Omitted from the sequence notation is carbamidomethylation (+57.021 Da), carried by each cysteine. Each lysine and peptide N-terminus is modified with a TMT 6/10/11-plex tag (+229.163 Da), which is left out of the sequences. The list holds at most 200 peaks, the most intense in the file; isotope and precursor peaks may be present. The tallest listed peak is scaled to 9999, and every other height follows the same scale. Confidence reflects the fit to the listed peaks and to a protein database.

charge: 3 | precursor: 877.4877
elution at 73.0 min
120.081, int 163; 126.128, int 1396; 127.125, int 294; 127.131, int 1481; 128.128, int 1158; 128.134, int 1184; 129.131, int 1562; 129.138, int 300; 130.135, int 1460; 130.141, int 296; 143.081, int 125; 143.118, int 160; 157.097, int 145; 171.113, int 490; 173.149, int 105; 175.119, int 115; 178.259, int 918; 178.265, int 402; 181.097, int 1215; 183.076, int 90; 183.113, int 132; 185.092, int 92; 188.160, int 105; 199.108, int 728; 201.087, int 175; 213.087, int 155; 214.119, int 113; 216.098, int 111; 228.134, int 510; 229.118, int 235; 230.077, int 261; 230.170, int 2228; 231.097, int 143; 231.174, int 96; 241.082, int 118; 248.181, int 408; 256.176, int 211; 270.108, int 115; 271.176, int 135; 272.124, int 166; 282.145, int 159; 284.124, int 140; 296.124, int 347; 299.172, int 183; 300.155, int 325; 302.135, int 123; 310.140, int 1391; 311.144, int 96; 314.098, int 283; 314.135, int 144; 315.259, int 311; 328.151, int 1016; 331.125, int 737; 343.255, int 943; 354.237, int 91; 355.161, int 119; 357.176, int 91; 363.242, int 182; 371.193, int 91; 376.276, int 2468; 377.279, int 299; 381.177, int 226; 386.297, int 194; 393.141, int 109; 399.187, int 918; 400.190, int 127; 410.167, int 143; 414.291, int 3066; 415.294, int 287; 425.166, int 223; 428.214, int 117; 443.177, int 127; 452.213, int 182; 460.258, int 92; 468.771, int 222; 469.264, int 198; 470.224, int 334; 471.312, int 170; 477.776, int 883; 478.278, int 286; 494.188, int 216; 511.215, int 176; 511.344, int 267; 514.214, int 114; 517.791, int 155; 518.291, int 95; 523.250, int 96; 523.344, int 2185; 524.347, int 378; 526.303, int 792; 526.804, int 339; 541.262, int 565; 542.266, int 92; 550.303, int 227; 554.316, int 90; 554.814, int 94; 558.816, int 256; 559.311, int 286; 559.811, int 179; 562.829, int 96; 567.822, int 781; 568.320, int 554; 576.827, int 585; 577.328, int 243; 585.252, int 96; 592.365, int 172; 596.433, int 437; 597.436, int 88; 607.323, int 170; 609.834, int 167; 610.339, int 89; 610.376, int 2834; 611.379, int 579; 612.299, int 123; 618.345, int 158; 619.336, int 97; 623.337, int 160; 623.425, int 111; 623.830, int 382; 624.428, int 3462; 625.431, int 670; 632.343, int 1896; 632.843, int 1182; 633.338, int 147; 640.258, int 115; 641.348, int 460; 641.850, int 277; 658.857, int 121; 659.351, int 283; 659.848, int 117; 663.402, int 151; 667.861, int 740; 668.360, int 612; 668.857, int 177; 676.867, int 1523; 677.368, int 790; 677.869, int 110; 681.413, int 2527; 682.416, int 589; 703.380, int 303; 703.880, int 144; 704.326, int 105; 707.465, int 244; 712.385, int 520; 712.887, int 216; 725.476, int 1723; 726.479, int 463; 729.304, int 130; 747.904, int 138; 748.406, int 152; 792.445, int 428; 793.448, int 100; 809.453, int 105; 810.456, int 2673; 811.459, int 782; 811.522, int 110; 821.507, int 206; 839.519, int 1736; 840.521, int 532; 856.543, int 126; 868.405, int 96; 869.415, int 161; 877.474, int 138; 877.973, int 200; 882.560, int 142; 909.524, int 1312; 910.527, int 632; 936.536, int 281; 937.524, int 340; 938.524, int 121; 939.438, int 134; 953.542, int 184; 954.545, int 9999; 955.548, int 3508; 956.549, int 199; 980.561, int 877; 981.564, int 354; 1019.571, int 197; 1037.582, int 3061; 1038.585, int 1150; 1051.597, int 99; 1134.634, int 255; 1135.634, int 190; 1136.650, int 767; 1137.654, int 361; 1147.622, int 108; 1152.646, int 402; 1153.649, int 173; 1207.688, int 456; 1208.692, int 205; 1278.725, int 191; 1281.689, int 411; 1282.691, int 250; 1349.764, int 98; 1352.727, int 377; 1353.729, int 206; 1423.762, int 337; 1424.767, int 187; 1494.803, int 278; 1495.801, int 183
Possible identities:
1) LAPITNDPTEAAAVGAVEASFK | very high
Modified residues: only the fixed ones
Intensity explained: 77%
Observed mass: 2629.441 Da
Order not shown by the fragments: none
Explained peaks: 376.276: y1, 523.344: y2, 610.376: y3, 681.413: y4, 810.456: y5, 909.524: y6, 980.561: y7, 1037.582: y8, 1136.650: y9, 1207.688: y10, 1278.725: y11, 1349.764: y12, 343.255: b1, 414.291: b2, 511.344: b3, 624.428: b4, 725.476: b5, 839.519: b6, 954.545: b7, 1051.597: b8, 1152.646: b9, 1281.689: b10, 1352.727: b11, 1423.762: b12, 1494.803: b13, 592.365: y3-H2O, 663.402: y4-H2O, 792.445: y5-H2O, 1019.571: y8-H2O, 707.465: b5-H2O, 821.507: b6-H2O, 936.536: b7-H2O, 937.524: b7-NH3, 1134.634: b9-H2O, 315.259: a1, 386.297: a2, 596.433: a4, 811.522: a6, 143.081: internal-AA, 143.118: internal-AV-CO, 157.097: internal-VG, 171.113: internal-AV, 181.097: internal-PT-H2O, 183.076: internal-EA-H2O, 185.092: internal-DP-CO, 199.108: internal-PT, 201.087: internal-EA, 213.087: internal-DP, 214.119: internal-AAA, 216.098: internal-TN, 228.134: internal-AVG, 229.118: internal-VE, 230.077: internal-ND, 231.097: internal-TE, 272.124: internal-EAA, 282.145: internal-AVE-H2O, 284.124: internal-TEA-H2O, 296.124: internal-DPT-H2O, 299.172: internal-AAVG, 300.155: internal-AVE, 302.135: internal-TEA, 310.140: internal-PTE-H2O, 314.135: internal-DPT, 328.151: internal-PTE, 331.125: internal-TND, 357.176: internal-GAVE, 371.193: internal-AVEA, 399.187: internal-PTEA, 443.177: internal-DPTE, 470.224: internal-PTEAA, 541.262: internal-PITND, 120.081: imm(F), 230.170: tag ion, 126.128: tag reporter, 127.125: tag reporter, 127.131: tag reporter, 128.128: tag reporter, 128.134: tag reporter, 129.131: tag reporter, 129.138: tag reporter, 130.135: tag reporter, 130.141: tag reporter, 231.174: tag ion+i, 311.144: internal-PTE-H2O+i, 377.279: y1+i, 400.190: internal-PTEA+i, 415.294: b2+i, 524.347: y2+i, 542.266: internal-PITND+i, 597.436: a4+i, 611.379: y3+i, 625.431: b4+i, 682.416: y4+i, 726.479: b5+i, 793.448: y5-H2O+i, 811.459: y5+i, 840.521: b6+i, 910.527: y6+i, 938.524: b7-NH3+i, 955.548: b7+i, 956.549: b7+2i, 981.564: y7+i, 1038.585: y8+i, 1135.634: b9-H2O+i, 1137.654: y9+i, 1153.649: b9+i, 1208.692: y10+i, 1282.691: b10+i, 1353.729: b11+i, 1424.767: b12+i, 1495.801: b13+i

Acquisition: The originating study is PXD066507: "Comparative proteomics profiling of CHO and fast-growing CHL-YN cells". Organism of origin: Cricetulus griseus. Recorded for this sample: tmt channels: CHO-K1-IgG cells, CHL-YN-IgG cells, lung tissue (triplicates); fraction: 12. The sample was digested using trypsin. The spectra come from Orbitrap Fusion Lumos, and fragmentation was by HCD.